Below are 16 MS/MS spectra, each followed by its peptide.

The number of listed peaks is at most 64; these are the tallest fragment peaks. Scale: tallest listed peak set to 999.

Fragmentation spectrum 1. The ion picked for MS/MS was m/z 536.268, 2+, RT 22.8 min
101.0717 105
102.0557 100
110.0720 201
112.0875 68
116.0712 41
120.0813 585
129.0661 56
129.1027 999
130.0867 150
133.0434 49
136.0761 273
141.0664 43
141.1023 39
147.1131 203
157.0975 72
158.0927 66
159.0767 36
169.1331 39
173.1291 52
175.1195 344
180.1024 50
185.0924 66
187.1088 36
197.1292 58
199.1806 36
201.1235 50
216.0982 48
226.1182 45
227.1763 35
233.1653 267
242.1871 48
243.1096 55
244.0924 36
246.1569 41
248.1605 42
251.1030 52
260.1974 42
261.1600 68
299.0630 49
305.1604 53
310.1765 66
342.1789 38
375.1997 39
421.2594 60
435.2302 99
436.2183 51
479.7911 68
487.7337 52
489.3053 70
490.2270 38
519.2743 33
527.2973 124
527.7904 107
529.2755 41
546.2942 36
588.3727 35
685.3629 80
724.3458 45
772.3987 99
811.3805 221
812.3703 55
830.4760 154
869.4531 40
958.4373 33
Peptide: LFSSSSNTTK (0.90)
Formula: C45H74N12O18
Calculated monoisotopic mass: 1070.5244 Da
Matched intensity: 40%
Bond coverage: 4 of 9
Source protein: C-Jun-amino-terminal kinase-interacting protein 4 (SPAG9, O60271)
Precursor neutral mass: 1070.521 Da
Ion assignments: 120.0813 [imm F], 129.1027 [y1-H2O], 130.0867 [y1-NH3], 147.1131 [y1], 233.1653 [a2], 248.1605 [y2], 261.1600 [b2], 724.3458 [y7], 811.3805 [y8]

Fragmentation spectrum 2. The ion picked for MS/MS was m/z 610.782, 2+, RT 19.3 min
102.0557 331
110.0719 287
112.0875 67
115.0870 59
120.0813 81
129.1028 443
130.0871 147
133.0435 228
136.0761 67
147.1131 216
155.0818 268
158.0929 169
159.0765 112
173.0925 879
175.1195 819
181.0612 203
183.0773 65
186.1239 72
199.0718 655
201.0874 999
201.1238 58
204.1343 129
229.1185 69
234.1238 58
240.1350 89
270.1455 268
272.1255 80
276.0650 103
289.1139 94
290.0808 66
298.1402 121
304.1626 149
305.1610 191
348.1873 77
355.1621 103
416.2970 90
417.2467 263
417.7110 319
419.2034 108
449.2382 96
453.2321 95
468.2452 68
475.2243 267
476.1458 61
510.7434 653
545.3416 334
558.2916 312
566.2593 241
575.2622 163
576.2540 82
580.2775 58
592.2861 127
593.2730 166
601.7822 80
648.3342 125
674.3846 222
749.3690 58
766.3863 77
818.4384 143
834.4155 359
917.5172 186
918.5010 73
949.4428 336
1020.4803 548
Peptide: AEADC[+57.0215]EKLER (0.99)
Formula: C48H81N15O20S
Calculated monoisotopic mass: 1219.5503 Da
Matched intensity: 58%
Bond coverage: 9 of 9
Source protein: Rac GTPase-activating protein 1 (RACGAP1, Q9H0H5)
Precursor neutral mass: 1219.549 Da
Ion assignments: 102.0557 [imm E], 112.0875 [imm R-NH3], 133.0435 [imm C(cam)], 158.0929 [y1-NH3], 173.0925 [a2], 175.1195 [y1], 183.0773 [b2-H2O], 201.0874 [b2], 272.1255 [b3], 276.0650 [DC[+57.0215] internal], 290.0808 [C[+57.0215]E internal], 304.1626 [y2], 417.2467 [y3], 417.7110 [y6(2+)], 475.2243 [y7(2+)], 476.1458 [EADC[+57.0215] internal], 510.7434 [y8(2+)], 545.3416 [y4], 566.2593 [y9-H2O(2+)], 575.2622 [y9(2+)], 601.7822 [p-H2O(2+)], 674.3846 [y5], 834.4155 [y6], 949.4428 [y7], 1020.4803 [y8]

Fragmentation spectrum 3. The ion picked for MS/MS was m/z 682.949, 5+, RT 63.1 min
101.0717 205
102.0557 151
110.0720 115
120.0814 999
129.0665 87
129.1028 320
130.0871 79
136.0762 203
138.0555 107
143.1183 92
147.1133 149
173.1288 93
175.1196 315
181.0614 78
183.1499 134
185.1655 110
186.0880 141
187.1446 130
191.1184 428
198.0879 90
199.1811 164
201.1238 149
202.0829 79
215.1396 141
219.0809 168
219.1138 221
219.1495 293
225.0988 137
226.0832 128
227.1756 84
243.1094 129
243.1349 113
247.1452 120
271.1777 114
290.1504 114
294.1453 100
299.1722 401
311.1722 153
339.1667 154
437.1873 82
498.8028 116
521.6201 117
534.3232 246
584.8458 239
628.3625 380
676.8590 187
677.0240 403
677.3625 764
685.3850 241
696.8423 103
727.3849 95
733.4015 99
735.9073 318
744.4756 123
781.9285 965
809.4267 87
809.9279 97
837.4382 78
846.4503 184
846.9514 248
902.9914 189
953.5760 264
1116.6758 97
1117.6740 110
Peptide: AFAM[+15.9949]IIDKLEEDINSSM[+15.9949]TNSTAASRPPVTLR (0.90)
Formula: C144H240N40O51S2
Calculated monoisotopic mass: 3409.6858 Da
Matched intensity: 33%
Bond coverage: 12 of 30
Source protein: Poly(rC)-binding protein 1 (PCBP1, Q15365)
Precursor neutral mass: 3409.709 Da
Ion assignments: 102.0557 [imm E], 120.0814 [imm F], 175.1196 [y1], 191.1184 [a2], 219.1138 [b2], 271.1777 [y2-NH3], 290.1504 [b3], 437.1873 [b4], 498.8028 [y9(2+)], 534.3232 [y10(2+)], 584.8458 [y11(2+)], 628.3625 [y12(2+)], 685.3850 [y13(2+)], 696.8423 [b12(2+)], 735.9073 [y14(2+)], 809.4267 [y15(2+)], 809.9279 [y15(2+)+i]

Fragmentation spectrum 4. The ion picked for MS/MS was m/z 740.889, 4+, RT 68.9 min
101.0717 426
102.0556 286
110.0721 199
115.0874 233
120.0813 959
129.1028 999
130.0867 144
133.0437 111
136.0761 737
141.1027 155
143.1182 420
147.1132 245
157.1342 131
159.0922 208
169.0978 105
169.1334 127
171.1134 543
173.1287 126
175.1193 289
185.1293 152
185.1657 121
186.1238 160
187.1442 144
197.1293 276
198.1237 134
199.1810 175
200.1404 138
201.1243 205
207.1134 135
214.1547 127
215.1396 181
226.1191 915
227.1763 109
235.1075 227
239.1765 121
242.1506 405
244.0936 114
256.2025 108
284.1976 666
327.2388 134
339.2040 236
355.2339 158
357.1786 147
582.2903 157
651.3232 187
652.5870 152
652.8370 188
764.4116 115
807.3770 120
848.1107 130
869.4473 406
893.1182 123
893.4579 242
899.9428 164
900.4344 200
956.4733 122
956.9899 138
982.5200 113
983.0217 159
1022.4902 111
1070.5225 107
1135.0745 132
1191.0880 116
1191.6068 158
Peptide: LGIAPQIQDLLGKVDFTEEEISNM[+15.9949]RK (0.99)
Formula: C129H214N34O43S
Calculated monoisotopic mass: 2959.5325 Da
Matched intensity: 52%
Bond coverage: 13 of 25
Source protein: Ras GTPase-activating-like protein IQGAP2 (IQGAP2, Q13576)
Precursor neutral mass: 2959.527 Da
Ion assignments: 101.0717 [imm Q], 102.0556 [imm E], 120.0813 [imm F], 129.1028 [y1-H2O], 130.0867 [y1-NH3], 143.1182 [a2], 147.1132 [y1], 171.1134 [b2], 242.1506 [GIA internal], 256.2025 [a3], 284.1976 [b3], 327.2388 [a4], 339.2040 [PQI internal], 355.2339 [b4], 357.1786 [IQD internal], 582.2903 [PQIQD internal], 651.3232 [y5], 764.4116 [y6], 807.3770 [y13(2+)], 869.4473 [y22(3+)], 893.1182 [y23(3+)], 893.4579 [y7], 899.9428 [y15(2+)], 956.4733 [y16(2+)], 1022.4902 [y8], 1070.5225 [y18(2+)], 1191.0880 [y20(2+)]

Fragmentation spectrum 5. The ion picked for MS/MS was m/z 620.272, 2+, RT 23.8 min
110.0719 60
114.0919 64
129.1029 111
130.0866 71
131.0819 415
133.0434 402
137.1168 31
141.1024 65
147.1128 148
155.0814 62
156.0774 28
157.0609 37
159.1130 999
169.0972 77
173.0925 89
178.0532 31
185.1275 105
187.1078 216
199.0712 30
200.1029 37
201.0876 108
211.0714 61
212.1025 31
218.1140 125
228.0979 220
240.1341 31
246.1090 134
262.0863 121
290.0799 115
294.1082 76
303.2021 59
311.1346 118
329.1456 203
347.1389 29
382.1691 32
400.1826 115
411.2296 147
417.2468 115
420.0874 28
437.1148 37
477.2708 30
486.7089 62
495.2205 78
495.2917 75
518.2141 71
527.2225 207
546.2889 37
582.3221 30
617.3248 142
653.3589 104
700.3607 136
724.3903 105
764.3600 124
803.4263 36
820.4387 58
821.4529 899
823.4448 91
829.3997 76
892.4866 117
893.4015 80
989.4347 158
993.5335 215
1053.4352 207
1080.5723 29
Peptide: SVC[+57.0215]EM[+15.9949]AENGVK (0.99)
Formula: C48H82N14O20S2
Calculated monoisotopic mass: 1238.5271 Da
Matched intensity: 45%
Bond coverage: 8 of 10
Source protein: Perilipin-2 (PLIN2, Q99541)
Precursor neutral mass: 1238.529 Da
Ion assignments: 129.1029 [y1-H2O], 130.0866 [y1-NH3], 133.0434 [imm C(cam)], 147.1128 [y1], 159.1130 [a2], 169.0972 [b2-H2O], 187.1078 [b2], 303.2021 [y3], 347.1389 [b3], 400.1826 [ENGV internal], 417.2468 [y4], 437.1148 [C[+57.0215]EM[+15.9949] internal], 495.2205 [y9-CH4SO(2+)], 518.2141 [y9-H2O(2+)], 527.2225 [y9(2+)], 546.2889 [y5], 617.3248 [y6], 700.3607 [y7-CH4SO], 764.3600 [y7], 829.3997 [y8-CH4SO], 893.4015 [y8], 989.4347 [y9-CH4SO], 1053.4352 [y9]

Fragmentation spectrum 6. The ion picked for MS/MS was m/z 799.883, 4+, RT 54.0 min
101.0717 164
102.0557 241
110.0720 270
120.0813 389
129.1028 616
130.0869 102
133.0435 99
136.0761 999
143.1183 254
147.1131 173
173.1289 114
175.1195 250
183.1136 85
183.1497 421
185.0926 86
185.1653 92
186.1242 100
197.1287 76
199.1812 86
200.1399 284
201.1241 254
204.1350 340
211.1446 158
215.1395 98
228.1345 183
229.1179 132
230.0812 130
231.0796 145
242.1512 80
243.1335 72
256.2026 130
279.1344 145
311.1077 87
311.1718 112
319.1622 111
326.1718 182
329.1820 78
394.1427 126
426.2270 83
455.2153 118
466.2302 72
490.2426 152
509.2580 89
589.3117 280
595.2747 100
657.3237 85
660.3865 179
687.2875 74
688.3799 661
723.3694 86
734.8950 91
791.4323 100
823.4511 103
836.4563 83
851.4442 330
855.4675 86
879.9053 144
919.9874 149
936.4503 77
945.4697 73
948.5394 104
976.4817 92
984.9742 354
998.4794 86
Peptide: RGFEVVYM[+15.9949]TEPIDEYC[+57.0215]VQQLKEFDGK (0.99)
Formula: C142H214N34O46S2
Calculated monoisotopic mass: 3195.4893 Da
Matched intensity: 71%
Bond coverage: 15 of 25
Source protein: Heat shock protein HSP 90-beta (HSP90AB1, P08238)
Precursor neutral mass: 3195.503 Da
Ion assignments: 101.0717 [imm Q], 102.0557 [imm E], 120.0813 [imm F], 129.1028 [y1-H2O], 130.0869 [y1-NH3], 133.0435 [imm C(cam)], 136.0761 [imm Y], 147.1131 [y1], 183.1497 [PI-CO internal], 186.1242 [y2-H2O], 200.1399 [VQ-CO internal], 201.1241 [EV-CO internal], 204.1350 [y2], 211.1446 [PI internal], 228.1345 [VQ internal], 229.1179 [EV internal], 242.1512 [QL internal], 311.1077 [YM[+15.9949] internal], 319.1622 [y3], 326.1718 [PID internal], 426.2270 [b7(2+)], 455.2153 [EPID internal], 466.2302 [y4], 490.2426 [b4], 589.3117 [b5], 595.2747 [y5], 660.3865 [a6], 688.3799 [b6], 723.3694 [y6], 823.4511 [a7], 836.4563 [y7], 851.4442 [b7], 879.9053 [y14(2+)], 936.4503 [y15(2+)], 984.9742 [y16(2+)], 998.4794 [b8]

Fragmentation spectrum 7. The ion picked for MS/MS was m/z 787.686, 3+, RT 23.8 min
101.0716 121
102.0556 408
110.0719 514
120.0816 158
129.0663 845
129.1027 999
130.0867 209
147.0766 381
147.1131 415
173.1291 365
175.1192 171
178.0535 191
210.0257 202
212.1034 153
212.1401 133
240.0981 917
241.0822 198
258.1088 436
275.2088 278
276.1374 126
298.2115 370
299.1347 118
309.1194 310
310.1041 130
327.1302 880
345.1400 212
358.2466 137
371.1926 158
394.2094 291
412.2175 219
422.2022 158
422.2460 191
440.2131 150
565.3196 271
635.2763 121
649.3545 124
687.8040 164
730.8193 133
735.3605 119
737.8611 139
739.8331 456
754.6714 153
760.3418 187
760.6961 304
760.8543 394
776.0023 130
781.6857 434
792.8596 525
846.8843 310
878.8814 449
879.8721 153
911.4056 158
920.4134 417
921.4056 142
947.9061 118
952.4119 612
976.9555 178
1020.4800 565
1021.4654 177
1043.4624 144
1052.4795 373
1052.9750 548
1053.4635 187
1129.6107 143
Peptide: EQSIFGDHRDEEEETHM[+15.9949]KK (0.90)
Formula: C97H149N29O38S
Calculated monoisotopic mass: 2360.0339 Da
Matched intensity: 60%
Bond coverage: 8 of 18
Source protein: Drebrin (DBN1, Q16643)
Precursor neutral mass: 2360.036 Da
Ion assignments: 101.0716 [imm Q], 102.0556 [a1], 110.0719 [imm H], 120.0816 [imm F], 129.1027 [y1-H2O], 130.0867 [y1-NH3], 147.1131 [y1], 240.0981 [b2-H2O], 241.0822 [b2-NH3], 258.1088 [b2], 275.2088 [y2], 276.1374 [M[+15.9949]K internal], 327.1302 [b3-H2O], 345.1400 [b3], 358.2466 [y3-CH4SO], 422.2460 [y3], 440.2131 [b4-H2O], 760.8543 [y12-CH4SO(2+)], 781.6857 [p-H2O(3+)], 792.8596 [y12(2+)], 846.8843 [y14-CH4SO(2+)], 878.8814 [y14(2+)], 920.4134 [y15-CH4SO(2+)], 952.4119 [y15(2+)], 1020.4800 [y17-CH4SO(2+)], 1043.4624 [y17-H2O(2+)], 1052.4795 [y17(2+)], 1052.9750 [y17(2+)+i], 1053.4635 [b9-NH3]

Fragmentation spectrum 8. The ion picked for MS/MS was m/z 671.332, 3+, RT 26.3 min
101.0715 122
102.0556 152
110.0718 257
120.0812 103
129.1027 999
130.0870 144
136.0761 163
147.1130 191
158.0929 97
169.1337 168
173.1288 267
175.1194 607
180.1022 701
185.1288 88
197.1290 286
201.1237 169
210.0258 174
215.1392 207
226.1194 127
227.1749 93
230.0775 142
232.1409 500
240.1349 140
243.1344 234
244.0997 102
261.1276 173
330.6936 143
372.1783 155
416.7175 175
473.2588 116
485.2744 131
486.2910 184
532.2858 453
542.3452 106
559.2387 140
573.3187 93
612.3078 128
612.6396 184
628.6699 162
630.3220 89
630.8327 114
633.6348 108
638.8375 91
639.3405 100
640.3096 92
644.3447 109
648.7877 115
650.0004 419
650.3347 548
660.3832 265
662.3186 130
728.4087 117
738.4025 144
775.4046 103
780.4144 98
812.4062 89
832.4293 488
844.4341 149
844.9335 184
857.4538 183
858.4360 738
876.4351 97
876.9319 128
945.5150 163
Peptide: LM[+15.9949]EM[+15.9949]SKDSLLGDKGQTAR (0.99)
Formula: C81H142N24O31S2
Calculated monoisotopic mass: 2010.9714 Da
Matched intensity: 40%
Bond coverage: 11 of 17
Source protein: DNA replication licensing factor MCM7 (MCM7, P33993)
Precursor neutral mass: 2010.974 Da
Ion assignments: 101.0715 [imm Q], 102.0556 [imm E], 158.0929 [y1-NH3], 175.1194 [y1], 197.1290 [b2-CH4SO], 261.1276 [b2], 330.6936 [y6(2+)], 416.7175 [y8(2+)], 473.2588 [y9(2+)], 532.2858 [y5], 573.3187 [y11(2+)], 630.8327 [y12(2+)], 633.6348 [y17(3+)], 650.0004 [p-CH4SO(3+)], 650.3347 [p-CH4SO(3+)+i], 660.3832 [y6], 738.4025 [y14(2+)], 775.4046 [y7], 832.4293 [y8], 844.4341 [y16-CH4SO(2+)], 844.9335 [y16-CH4SO(2+)+i], 876.4351 [y16(2+)], 876.9319 [y16(2+)+i], 945.5150 [y9]

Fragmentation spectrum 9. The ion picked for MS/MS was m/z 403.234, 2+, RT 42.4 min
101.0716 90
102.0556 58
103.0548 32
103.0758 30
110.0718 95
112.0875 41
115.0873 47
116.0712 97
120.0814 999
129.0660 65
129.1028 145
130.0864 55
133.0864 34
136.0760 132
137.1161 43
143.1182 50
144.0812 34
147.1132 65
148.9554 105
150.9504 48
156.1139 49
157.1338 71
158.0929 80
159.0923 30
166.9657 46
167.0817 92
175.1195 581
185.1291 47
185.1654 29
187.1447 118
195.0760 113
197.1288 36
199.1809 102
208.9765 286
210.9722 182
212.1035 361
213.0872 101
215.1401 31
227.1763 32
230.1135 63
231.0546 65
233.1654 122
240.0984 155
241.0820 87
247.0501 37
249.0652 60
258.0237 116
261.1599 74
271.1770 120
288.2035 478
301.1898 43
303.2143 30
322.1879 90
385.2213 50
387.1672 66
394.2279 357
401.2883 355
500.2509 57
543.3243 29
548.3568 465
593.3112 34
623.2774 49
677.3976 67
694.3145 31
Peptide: GAEFLLR (0.99)
Formula: C37H60N10O10
Calculated monoisotopic mass: 804.4494 Da
Matched intensity: 57%
Bond coverage: 5 of 6
Source protein: Voltage-dependent calcium channel gamma-6 subunit (CACNG6, Q9BXT2)
Precursor neutral mass: 804.453 Da
Ion assignments: 101.0716 [a2], 102.0556 [imm E], 112.0875 [imm R-NH3], 120.0814 [imm F], 129.0660 [b2], 158.0929 [y1-NH3], 175.1195 [y1], 199.1809 [LL-CO internal], 227.1763 [LL internal], 230.1135 [a3], 233.1654 [FL-CO internal], 240.0984 [b3-H2O], 261.1599 [FL internal], 271.1770 [y2-NH3], 288.2035 [y2], 387.1672 [b4-H2O], 394.2279 [p-H2O(2+)], 401.2883 [y3], 500.2509 [b5-H2O], 548.3568 [y4], 677.3976 [y5]

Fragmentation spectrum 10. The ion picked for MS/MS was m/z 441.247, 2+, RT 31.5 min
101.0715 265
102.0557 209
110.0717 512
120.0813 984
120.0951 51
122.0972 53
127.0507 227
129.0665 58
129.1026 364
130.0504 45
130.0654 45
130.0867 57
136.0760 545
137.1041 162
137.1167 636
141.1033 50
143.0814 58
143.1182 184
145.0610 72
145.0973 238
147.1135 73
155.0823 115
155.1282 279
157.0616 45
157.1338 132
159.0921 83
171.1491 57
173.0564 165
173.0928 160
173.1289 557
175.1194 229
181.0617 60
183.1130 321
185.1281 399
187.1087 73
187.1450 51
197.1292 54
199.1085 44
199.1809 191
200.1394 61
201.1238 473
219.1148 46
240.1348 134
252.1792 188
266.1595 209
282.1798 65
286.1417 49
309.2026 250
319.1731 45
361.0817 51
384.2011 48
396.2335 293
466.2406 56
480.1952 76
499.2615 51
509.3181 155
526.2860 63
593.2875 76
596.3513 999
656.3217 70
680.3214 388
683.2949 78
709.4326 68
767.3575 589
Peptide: TPSSPHKK (0.90)
Formula: C38H64N12O12
Calculated monoisotopic mass: 880.4767 Da
Matched intensity: 18%
Bond coverage: 4 of 7
Source protein: Histone-lysine N-methyltransferase SETD5 (SETD5, Q9C0A6)
Precursor neutral mass: 880.479 Da
Ion assignments: 110.0717 [imm H], 129.1026 [y1-H2O], 130.0867 [y1-NH3], 147.1135 [y1], 199.1085 [b2], 286.1417 [b3], 509.3181 [y4], 596.3513 [y5]

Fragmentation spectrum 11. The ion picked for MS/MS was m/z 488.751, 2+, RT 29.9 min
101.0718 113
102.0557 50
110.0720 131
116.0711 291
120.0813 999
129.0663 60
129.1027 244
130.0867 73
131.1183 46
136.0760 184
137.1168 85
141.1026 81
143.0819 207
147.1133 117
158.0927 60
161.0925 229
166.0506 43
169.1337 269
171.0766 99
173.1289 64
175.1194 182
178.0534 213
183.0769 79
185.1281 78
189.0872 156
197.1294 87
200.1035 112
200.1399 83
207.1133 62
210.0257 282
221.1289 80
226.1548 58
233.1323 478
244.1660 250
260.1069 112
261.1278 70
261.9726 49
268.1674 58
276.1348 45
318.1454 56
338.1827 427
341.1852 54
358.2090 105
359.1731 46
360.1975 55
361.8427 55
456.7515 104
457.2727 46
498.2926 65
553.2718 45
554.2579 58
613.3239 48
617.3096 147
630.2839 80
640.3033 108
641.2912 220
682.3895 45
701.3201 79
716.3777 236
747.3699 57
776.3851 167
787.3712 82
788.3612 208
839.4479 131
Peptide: M[+15.9949]IVC[+57.0215]VNPK (0.99)
Formula: C41H73N11O12S2
Calculated monoisotopic mass: 975.4882 Da
Matched intensity: 24%
Bond coverage: 5 of 7
Source protein: Kinesin-like protein KIF23 (KIF23, Q02241)
Precursor neutral mass: 975.487 Da
Ion assignments: 129.1027 [y1-H2O], 130.0867 [y1-NH3], 147.1133 [y1], 197.1294 [b2-CH4SO], 226.1548 [y2-H2O], 233.1323 [a2], 244.1660 [y2], 261.1278 [b2], 341.1852 [y3-NH3], 358.2090 [y3], 360.1975 [b3], 456.7515 [p-CH4SO(2+)], 617.3096 [y5], 716.3777 [y6]

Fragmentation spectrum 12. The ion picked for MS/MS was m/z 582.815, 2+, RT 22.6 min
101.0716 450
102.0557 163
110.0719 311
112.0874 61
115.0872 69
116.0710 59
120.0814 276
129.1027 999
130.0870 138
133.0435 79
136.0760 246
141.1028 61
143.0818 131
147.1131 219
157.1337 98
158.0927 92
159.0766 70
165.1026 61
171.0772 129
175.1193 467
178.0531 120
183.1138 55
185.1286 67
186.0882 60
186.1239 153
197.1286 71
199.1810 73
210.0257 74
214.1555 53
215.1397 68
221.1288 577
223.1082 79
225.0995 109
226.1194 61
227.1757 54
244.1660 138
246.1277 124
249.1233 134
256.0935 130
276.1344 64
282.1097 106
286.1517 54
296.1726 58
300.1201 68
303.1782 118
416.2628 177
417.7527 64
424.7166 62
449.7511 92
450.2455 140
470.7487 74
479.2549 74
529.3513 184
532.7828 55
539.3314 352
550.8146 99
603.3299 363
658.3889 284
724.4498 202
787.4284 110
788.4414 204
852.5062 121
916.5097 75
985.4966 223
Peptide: TFQGKPIM[+15.9949]AR (0.90)
Formula: C51H85N15O14S
Calculated monoisotopic mass: 1163.6121 Da
Matched intensity: 37%
Bond coverage: 4 of 9
Source protein: La-related protein 4 (LARP4, Q71RC2)
Precursor neutral mass: 1163.615 Da
Ion assignments: 101.0716 [imm Q], 112.0874 [imm R-NH3], 120.0814 [imm F], 158.0927 [y1-NH3], 175.1193 [y1], 221.1288 [a2], 249.1233 [b2], 450.2455 [y8-NH3(2+)], 539.3314 [y5-CH4SO], 550.8146 [p-CH4SO(2+)], 603.3299 [y5], 724.4498 [y7-CH4SO], 788.4414 [y7], 852.5062 [y8-CH4SO], 916.5097 [y8]

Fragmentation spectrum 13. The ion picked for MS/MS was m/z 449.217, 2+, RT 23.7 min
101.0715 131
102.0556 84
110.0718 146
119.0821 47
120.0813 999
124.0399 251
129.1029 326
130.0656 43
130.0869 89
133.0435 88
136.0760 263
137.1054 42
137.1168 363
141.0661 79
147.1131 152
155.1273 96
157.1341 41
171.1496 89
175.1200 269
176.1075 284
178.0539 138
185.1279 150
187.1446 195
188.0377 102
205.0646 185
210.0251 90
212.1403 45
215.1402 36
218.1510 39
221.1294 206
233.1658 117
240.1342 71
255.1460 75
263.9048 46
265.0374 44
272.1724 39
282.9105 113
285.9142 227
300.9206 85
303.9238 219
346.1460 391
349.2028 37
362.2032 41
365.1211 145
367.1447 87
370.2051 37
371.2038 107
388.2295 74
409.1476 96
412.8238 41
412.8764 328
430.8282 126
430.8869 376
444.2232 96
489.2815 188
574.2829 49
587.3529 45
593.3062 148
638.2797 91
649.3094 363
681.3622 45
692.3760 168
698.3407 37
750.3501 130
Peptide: FTC[+57.0215]TVNR (0.98)
Formula: C37H60N12O12S
Calculated monoisotopic mass: 896.4174 Da
Matched intensity: 27%
Bond coverage: 5 of 6
Source protein: AP-1 complex subunit gamma-1 (AP1G1, O43747)
Precursor neutral mass: 896.419 Da
Ion assignments: 120.0813 [imm F], 133.0435 [imm C(cam)], 175.1200 [y1], 221.1294 [a2], 371.2038 [y3-NH3], 388.2295 [y3], 409.1476 [b3], 489.2815 [y4], 649.3094 [y5], 750.3501 [y6]

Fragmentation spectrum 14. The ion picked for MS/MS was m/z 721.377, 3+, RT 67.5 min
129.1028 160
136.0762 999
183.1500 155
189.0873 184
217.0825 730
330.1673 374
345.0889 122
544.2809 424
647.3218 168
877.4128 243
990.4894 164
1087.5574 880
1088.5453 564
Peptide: SELLVEQYLPLTEEELEK (0.90)
Formula: C97H156N20O35
Calculated monoisotopic mass: 2161.1042 Da
Matched intensity: 84%
Bond coverage: 6 of 17
Source protein: Perilipin-2 (PLIN2, Q99541)
Precursor neutral mass: 2161.109 Da
Ion assignments: 129.1028 [y1-H2O], 136.0762 [imm Y], 189.0873 [a2], 217.0825 [b2], 330.1673 [b3], 544.2809 [y9(2+)], 647.3218 [y5], 877.4128 [y7], 990.4894 [y8], 1087.5574 [y9]

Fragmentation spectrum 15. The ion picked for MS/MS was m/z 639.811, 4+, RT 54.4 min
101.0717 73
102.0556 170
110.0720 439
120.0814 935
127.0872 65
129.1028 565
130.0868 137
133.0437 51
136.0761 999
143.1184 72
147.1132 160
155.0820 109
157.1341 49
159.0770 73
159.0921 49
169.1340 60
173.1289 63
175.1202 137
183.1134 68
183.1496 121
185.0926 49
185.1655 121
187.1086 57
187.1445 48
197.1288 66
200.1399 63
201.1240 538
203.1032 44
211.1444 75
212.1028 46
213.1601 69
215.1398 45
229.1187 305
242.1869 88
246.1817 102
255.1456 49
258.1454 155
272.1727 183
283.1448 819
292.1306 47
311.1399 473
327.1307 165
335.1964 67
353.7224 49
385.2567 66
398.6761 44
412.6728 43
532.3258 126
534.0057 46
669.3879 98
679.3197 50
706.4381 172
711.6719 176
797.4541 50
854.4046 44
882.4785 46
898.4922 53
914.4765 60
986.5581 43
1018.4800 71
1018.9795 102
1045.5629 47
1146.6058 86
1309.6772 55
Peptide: FYIPGGDVTC[+57.0215]HYTFTQHFIPR (0.99)
Formula: C120H166N30O31S
Calculated monoisotopic mass: 2555.2056 Da
Matched intensity: 68%
Bond coverage: 13 of 20
Source protein: Calcium-binding and coiled-coil domain-containing protein 2 (CALCOCO2, Q13137)
Precursor neutral mass: 2555.215 Da
Ion assignments: 101.0717 [imm Q], 110.0720 [imm H], 120.0814 [imm F], 127.0872 [PG-CO internal], 133.0437 [imm C(cam)], 136.0761 [imm Y], 155.0820 [PG internal], 173.1289 [VT-CO internal], 175.1202 [y1], 183.1134 [VT-H2O internal], 183.1496 [IP-CO internal], 201.1240 [VT internal], 211.1444 [IP internal], 212.1028 [PGG internal], 255.1456 [y2-NH3], 272.1727 [y2], 283.1448 [a2], 311.1399 [b2], 327.1307 [PGGD internal], 335.1964 [y5(2+)], 385.2567 [y3], 532.3258 [y4], 534.0057 [y18(4+)], 669.3879 [y5], 679.3197 [y17(3+)], 711.6719 [y18(3+)], 854.4046 [y13(2+)], 898.4922 [y7], 1018.4800 [y17(2+)], 1018.9795 [y17(2+)+i], 1045.5629 [y8], 1146.6058 [y9], 1309.6772 [y10]

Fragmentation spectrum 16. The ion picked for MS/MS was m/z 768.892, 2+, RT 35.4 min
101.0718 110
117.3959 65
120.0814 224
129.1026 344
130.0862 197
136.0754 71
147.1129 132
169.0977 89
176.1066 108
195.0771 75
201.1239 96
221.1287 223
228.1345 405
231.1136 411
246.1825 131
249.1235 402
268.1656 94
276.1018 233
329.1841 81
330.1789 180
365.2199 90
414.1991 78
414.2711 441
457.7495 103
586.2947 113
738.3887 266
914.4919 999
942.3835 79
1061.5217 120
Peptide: FTVQM[+15.9949]PTSQSPAVK (0.90)
Formula: C67H109N17O22S
Calculated monoisotopic mass: 1535.7654 Da
Matched intensity: 87%
Bond coverage: 6 of 13
Source protein: Transcription initiation factor TFIID subunit 9 (TAF9, Q16594)
Precursor neutral mass: 1535.769 Da
Ion assignments: 101.0718 [imm Q], 120.0814 [imm F], 129.1026 [y1-H2O], 130.0862 [y1-NH3], 147.1129 [y1], 169.0977 [PA internal], 201.1239 [TV internal], 221.1287 [a2], 228.1345 [VQ internal], 231.1136 [b2-H2O], 246.1825 [y2], 249.1235 [b2], 268.1656 [PAV internal], 276.1018 [QM[+15.9949] internal], 329.1841 [TVQ internal], 330.1789 [b3-H2O], 414.1991 [PTSQ internal], 414.2711 [y4], 457.7495 [y9(2+)], 586.2947 [y11-H2O(2+)], 914.4919 [y9], 1061.5217 [y10]

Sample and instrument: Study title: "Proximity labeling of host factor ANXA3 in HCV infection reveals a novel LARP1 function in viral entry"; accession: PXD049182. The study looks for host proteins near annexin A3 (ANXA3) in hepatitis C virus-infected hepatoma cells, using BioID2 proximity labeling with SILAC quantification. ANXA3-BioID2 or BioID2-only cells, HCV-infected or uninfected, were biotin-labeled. Digestion: trypsin. Fragmentation by HCD; spectra measured on Q Exactive.